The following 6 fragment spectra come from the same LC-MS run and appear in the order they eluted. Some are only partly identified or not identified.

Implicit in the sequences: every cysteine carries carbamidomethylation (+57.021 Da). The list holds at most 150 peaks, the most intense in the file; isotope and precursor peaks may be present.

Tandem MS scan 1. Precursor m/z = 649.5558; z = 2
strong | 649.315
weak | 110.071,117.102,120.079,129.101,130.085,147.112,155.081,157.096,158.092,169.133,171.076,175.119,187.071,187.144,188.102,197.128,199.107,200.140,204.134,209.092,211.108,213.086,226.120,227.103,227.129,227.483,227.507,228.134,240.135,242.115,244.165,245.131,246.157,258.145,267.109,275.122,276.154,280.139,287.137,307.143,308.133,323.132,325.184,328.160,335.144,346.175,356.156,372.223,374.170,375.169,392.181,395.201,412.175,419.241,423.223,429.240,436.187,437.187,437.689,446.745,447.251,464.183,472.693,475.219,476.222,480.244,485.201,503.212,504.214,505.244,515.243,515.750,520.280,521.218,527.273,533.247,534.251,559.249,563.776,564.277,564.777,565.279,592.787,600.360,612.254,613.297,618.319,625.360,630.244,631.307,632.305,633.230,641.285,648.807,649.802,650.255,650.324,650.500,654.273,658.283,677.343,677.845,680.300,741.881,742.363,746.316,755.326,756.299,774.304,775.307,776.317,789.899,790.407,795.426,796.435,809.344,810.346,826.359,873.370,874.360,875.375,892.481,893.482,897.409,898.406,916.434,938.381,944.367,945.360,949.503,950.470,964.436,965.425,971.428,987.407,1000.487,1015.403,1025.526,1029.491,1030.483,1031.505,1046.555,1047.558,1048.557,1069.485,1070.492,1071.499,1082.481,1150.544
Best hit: unidentified

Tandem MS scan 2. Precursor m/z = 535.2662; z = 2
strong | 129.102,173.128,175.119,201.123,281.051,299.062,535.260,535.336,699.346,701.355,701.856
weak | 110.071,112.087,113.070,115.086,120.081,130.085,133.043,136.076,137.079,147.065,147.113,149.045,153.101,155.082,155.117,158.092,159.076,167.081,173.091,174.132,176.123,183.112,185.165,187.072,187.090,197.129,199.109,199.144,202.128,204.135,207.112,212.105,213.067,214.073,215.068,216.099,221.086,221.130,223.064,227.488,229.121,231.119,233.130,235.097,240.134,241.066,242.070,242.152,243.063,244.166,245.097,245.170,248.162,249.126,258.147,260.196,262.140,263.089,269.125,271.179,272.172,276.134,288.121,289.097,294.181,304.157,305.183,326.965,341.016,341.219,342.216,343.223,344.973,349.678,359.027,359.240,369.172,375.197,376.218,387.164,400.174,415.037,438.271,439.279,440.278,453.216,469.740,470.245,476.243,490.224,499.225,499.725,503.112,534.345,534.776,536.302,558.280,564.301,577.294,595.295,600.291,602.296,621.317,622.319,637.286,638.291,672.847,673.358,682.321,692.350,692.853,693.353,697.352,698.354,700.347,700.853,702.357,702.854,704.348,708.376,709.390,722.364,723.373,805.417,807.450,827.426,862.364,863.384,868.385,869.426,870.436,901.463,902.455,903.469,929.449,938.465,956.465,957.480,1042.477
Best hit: unassigned
Part of the spectrum fits: ISFTGSTATGK/2 at m/z 535.28, with 147.113 = y1; 201.123 = b2; 204.135 = y2; 305.183 = y3; 376.218 = y4; 564.301 = y6; 621.317 = y7; 722.364 = y8; 956.465 = y10

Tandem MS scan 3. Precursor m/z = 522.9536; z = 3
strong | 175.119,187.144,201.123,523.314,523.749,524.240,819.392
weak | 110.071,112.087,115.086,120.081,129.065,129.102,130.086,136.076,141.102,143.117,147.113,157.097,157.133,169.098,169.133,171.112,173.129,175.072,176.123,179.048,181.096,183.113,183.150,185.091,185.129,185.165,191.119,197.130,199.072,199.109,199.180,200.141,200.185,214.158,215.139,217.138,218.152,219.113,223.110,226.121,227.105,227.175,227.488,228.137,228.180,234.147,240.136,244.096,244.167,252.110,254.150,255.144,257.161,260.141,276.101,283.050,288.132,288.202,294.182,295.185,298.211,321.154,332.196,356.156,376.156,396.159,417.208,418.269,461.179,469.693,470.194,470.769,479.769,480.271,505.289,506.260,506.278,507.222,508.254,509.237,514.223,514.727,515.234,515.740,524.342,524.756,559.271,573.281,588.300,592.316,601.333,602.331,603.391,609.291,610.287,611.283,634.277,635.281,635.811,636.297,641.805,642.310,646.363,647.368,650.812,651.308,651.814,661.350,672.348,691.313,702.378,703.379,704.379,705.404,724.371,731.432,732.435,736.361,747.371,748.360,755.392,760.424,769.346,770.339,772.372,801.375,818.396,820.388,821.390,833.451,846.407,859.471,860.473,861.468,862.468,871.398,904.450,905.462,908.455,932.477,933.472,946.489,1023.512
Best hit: no reliable match

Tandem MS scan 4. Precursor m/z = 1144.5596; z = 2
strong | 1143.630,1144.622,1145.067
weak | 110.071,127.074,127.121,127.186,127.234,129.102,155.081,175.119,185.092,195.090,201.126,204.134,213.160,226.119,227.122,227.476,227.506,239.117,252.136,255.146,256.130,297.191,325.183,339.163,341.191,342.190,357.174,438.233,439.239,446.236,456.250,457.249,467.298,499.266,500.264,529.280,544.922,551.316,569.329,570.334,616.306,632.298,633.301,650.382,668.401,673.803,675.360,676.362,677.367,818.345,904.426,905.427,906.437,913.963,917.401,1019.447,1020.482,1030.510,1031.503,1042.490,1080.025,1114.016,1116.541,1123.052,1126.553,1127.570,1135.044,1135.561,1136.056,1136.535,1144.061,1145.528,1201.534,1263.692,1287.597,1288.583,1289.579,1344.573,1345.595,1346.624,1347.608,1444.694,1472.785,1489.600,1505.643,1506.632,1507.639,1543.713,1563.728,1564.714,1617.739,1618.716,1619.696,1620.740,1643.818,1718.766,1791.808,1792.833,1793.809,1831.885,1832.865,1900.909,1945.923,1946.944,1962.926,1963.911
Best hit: unidentified

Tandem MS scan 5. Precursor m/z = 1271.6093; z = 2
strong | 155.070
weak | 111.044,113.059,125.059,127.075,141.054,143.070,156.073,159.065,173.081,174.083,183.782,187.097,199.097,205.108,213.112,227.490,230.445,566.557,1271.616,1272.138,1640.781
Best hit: not identified

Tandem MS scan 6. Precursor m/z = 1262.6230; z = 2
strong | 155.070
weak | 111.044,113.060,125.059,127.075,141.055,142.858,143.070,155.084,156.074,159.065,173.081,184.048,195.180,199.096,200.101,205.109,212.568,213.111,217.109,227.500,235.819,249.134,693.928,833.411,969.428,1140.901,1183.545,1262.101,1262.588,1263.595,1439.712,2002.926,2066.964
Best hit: unknown

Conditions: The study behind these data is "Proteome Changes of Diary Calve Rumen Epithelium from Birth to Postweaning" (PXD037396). The sample derives from Bos taurus. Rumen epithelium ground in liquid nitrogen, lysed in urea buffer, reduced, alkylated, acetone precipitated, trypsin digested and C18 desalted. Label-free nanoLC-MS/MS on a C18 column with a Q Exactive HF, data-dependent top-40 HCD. Protein digestion was performed with trypsin. Which instrument and fragmentation? Q Exactive HF and HCD.